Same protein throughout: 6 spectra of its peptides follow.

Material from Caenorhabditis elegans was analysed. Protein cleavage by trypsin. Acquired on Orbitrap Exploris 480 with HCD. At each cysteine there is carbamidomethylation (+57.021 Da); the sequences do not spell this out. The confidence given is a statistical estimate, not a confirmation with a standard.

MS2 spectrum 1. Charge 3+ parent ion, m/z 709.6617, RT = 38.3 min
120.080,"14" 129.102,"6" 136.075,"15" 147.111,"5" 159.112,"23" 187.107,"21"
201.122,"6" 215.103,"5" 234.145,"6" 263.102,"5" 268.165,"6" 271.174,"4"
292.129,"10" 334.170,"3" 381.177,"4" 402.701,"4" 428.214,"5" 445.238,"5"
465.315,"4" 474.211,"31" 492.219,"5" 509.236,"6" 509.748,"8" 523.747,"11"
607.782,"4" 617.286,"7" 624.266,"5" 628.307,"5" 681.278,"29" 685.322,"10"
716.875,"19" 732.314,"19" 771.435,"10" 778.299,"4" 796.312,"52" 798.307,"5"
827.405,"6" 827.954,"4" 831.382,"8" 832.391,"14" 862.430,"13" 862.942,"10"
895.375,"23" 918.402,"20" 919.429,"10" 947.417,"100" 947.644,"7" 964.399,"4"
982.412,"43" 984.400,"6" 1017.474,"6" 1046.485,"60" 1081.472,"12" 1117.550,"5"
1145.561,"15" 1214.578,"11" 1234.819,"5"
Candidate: DLRNEGFDVVSVDGDQM(ox)SK
Confidence: firm, 99%
Peak annotations:
immonium F 120.080
y1-H2O 129.102
y1 147.111
internal-VS-CO 159.112
internal-VS 187.107
a2 201.122
internal-DV 215.103
y2 234.145
internal-FD 263.102
y3 381.177
y4-CH4SO 445.238
b8^2 474.211
y4-NH3 492.219
y4 509.236
b9^2 523.747
b11-H2O^2 607.782
y6-CH4SO 617.286
y5 624.266
b5 628.307
y6 681.278
b6 685.322
y7-CH4SO 732.314
y7-H2O 778.299
y7 796.312
y8-CH4SO 831.382
b7 832.391
y8 895.375
b8 947.417
y9-H2O 964.399
y9 982.412
y10-CH4SO 1017.474
b9 1046.485
y10 1081.472
b10 1145.561
b11-H2O 1214.578

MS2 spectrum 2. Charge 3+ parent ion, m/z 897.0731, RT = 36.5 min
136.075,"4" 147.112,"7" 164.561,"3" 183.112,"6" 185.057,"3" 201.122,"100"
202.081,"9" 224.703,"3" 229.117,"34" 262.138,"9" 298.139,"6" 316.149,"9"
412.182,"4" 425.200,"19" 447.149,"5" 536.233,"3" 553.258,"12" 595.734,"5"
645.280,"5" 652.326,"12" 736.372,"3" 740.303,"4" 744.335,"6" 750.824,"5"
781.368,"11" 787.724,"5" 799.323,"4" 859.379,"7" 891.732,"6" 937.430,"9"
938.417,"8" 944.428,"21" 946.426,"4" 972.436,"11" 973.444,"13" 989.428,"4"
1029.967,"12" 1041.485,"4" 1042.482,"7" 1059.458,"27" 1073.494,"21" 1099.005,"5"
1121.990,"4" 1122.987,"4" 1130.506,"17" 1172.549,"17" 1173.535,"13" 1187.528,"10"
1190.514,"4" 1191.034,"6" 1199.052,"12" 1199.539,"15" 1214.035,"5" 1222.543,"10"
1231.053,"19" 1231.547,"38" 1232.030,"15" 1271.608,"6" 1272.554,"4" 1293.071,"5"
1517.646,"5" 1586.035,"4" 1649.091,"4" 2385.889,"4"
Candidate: DLSNNSNARPM(ox)SDVIDYEVQYDK
Confidence: firm, 99%
Peak annotations:
immonium Y 136.075
y1 147.112
a2 201.122
internal-SN 202.081
b2 229.117
y2 262.138
b3-H2O 298.139
b3 316.149
b4-H2O 412.182
y3 425.200
internal-PM(ox)SD 447.149
y4-NH3 536.233
y4 553.258
y5 652.326
b14-NH3^2 750.824
y6 781.368
b8-NH3 799.323
y14^2 859.379
y15^2 937.430
y7 944.428
b9 972.436
b9 iso1 973.444
y17^2 1029.967
y18-CH4SO^2 1041.485
y8 1059.458
y18^2 1073.494
y19-NH3^2 1121.990
y19^2 1130.506
y9 1172.549
y20^2 1187.528
y21-CH4SO^2 1199.052
y21^2 1231.053
y21^2 iso1 1231.547
y10 1271.608
b14 1517.646

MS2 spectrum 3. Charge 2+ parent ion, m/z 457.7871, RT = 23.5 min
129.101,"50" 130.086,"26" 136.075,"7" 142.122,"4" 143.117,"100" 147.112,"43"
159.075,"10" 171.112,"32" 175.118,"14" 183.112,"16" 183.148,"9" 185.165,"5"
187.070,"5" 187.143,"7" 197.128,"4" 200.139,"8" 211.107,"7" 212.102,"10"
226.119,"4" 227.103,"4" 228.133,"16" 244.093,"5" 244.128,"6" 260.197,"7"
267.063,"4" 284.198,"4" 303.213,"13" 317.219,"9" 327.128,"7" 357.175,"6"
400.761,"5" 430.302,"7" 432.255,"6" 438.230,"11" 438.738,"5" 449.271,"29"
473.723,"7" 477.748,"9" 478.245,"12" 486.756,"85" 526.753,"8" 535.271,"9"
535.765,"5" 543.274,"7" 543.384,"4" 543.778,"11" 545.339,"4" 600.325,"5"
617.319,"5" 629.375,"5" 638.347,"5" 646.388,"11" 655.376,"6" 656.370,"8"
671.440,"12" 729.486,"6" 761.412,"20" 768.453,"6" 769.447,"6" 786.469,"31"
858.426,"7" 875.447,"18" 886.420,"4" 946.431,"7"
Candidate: KDQLLGIK
Confidence: firm, 99%
Peak annotations:
y1-H2O 129.101
y1-NH3 130.086
y1 147.112
b2-H2O 226.119
b2-NH3 227.103
b2 244.128
y2 260.197
internal-LLG 284.198
y3 317.219
internal-DQL 357.175
y4 430.302
p-NH3^2 449.271
y5 543.384
b6-NH3 638.347
b6 655.376
y6 671.440
b7 768.453
y7-NH3 769.447
y7 786.469

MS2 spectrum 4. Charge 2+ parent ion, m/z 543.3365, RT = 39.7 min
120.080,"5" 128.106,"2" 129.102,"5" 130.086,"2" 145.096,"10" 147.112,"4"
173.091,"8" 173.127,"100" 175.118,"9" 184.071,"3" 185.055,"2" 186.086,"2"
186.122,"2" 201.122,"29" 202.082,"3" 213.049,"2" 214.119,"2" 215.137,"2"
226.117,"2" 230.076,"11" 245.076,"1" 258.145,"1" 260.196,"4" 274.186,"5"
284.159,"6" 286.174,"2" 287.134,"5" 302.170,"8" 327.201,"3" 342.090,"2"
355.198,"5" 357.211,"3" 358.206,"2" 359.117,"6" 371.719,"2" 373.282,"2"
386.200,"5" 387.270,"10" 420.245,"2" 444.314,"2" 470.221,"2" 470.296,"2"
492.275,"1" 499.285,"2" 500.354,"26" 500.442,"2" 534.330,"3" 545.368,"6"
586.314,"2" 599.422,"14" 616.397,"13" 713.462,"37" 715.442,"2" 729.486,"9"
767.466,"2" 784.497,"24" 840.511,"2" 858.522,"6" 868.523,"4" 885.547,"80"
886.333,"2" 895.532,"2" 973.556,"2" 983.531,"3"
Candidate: SITANVIIVR
Confidence: firm, 99%
Peak annotations:
internal-TA-CO 145.096
internal-TA 173.091
a2 173.127
y1 175.118
internal-AN 186.086
internal-NV-CO 186.122
b2 201.122
internal-NV 214.119
internal-IT 215.137
y2 274.186
b3-H2O 284.159
internal-ITA 286.174
internal-TAN 287.134
b3 302.170
internal-NVI 327.201
b4-H2O 355.198
internal-TANV 386.200
y3 387.270
b5-NH3 470.221
y4 500.354
p-H2O^2 534.330
b6 586.314
y5 599.422
y6 713.462
y7-NH3 767.466
y7 784.497
y8-NH3 868.523
y8 885.547

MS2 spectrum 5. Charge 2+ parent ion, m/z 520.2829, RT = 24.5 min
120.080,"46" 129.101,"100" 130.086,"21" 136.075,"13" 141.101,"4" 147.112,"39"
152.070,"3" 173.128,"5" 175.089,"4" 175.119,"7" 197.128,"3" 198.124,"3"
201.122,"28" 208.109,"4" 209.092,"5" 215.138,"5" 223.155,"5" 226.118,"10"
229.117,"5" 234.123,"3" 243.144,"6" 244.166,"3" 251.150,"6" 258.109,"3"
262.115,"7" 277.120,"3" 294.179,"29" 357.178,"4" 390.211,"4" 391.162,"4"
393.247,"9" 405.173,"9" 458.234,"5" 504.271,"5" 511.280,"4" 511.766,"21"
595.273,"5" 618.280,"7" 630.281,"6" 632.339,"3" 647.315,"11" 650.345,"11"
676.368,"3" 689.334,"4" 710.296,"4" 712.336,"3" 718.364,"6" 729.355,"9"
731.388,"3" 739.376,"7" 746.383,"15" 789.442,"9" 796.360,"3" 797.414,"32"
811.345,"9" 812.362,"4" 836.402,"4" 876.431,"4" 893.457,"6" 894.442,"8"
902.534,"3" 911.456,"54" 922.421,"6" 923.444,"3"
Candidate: KNFEQVFK
Confidence: firm, 99%
Peak annotations:
immonium F 120.080
y1-H2O 129.101
y1-NH3 130.086
y1 147.112
b2-NH3 226.118
internal-NF-CO 234.123
b2 243.144
internal-EQ 258.109
internal-NF 262.115
y2 294.179
b3 390.211
internal-NFE 391.162
y3 393.247
internal-FEQ 405.173
p-NH3^2 511.766
b5-NH3 630.281
y5-H2O 632.339
b5 647.315
y5 650.345
b6-NH3 729.355
b6 746.383
y6 797.414
y7 911.456

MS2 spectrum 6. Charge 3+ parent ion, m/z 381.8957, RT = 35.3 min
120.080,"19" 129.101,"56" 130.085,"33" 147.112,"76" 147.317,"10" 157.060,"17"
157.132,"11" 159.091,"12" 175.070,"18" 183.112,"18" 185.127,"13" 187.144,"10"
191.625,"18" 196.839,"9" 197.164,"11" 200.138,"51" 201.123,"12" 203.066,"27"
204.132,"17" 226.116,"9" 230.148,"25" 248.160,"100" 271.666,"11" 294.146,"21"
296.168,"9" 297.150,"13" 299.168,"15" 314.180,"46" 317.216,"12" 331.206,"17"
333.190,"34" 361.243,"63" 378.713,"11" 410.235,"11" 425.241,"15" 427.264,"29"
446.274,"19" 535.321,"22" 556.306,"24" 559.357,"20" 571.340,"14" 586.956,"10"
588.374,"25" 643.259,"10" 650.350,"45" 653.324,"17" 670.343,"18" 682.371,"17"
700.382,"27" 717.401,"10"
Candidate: KNAIENLLTK
Confidence: firm, 99%
Peak annotations:
y1-H2O 129.101
y1-NH3 130.085
y1 147.112
internal-AI-CO 157.132
internal-AI 185.127
b2-NH3 226.116
y2-H2O 230.148
y2 248.160
b3-H2O 296.168
b3-NH3 297.150
internal-NAI 299.168
b3 314.180
y3 361.243
b4-NH3 410.235
b4 427.264
b5 556.306
y5-NH3 571.340
y5 588.374
b6-NH3 653.324
b6 670.343
y6-NH3 700.382
y6 717.401

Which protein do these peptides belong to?
Structural maintenance of chromosomes protein 3 (smc-3, B2FDA8).

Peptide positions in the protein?
DLSNNSNARPMSDVIDYEVQYDK (604-626), SITANVIIVR (630-639), DLRNEGFDVVSVDGDQMSK (647-665), KDQLLGIK (761-768), KNAIENLLTK (829-838), KNFEQVFK (1098-1105).

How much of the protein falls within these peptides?
Residue count: 78 covered of 1261 total (6%).